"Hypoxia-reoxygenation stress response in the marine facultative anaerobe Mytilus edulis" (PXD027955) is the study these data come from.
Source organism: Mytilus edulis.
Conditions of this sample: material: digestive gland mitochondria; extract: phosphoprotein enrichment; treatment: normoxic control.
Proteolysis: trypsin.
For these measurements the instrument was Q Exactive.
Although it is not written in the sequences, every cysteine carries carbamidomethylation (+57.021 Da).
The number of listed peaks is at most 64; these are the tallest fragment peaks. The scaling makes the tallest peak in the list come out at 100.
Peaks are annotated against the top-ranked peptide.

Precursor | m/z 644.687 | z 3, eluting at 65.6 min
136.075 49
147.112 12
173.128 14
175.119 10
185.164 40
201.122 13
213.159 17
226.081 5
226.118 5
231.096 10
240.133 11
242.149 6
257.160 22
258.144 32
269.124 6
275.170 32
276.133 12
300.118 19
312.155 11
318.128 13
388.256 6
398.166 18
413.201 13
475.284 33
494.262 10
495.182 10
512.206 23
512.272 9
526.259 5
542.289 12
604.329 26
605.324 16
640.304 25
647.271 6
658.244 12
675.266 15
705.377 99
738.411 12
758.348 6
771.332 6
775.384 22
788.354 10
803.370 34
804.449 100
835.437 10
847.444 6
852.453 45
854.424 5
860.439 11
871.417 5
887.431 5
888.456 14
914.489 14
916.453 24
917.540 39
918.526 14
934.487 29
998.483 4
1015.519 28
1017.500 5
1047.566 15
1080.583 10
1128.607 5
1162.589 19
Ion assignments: 136.075 = immonium Y; 147.112 = y1; 173.128 = internal-VT-CO; 185.164 = a2; 201.122 = internal-VT; 213.159 = b2; 231.096 = internal-TE; 242.149 = internal-IQ; 257.160 = y2-H2O; 258.144 = y2-NH3; 269.124 = internal-PGN; 275.170 = y2; 300.118 = internal-TES-H2O; 318.128 = internal-TES; 388.256 = y3; 398.166 = internal-PGNE; 475.284 = y4; 512.206 = internal-PGNEN; 604.329 = y5; 605.324 = b11-H2O++; 705.377 = y6; 738.411 = b7; 804.449 = y7; 835.437 = b8-NH3; 852.453 = b8; 860.439 = y15++; 917.540 = y8; 998.483 = b9-NH3; 1015.519 = b9; 1080.583 = y9; 1128.607 = b10
Best candidate: LVKPGNENYLVTESIQK
P(correct): 99%
Calculated monoisotopic mass: 1931.0364 Da
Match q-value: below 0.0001
From protein: Proliferation-associated protein 2G4,Proliferation-associated protein A,Curved DNA-binding protein,ERBB-3 BINDING PROTEIN 1 (MEDL_14634, A0A8S3QZ18)
Protein positions: 155-171
Species: Mytilus edulis
Observed mass: 1931.039 Da
Residues the ladder does not order: L1-V2, K3-E7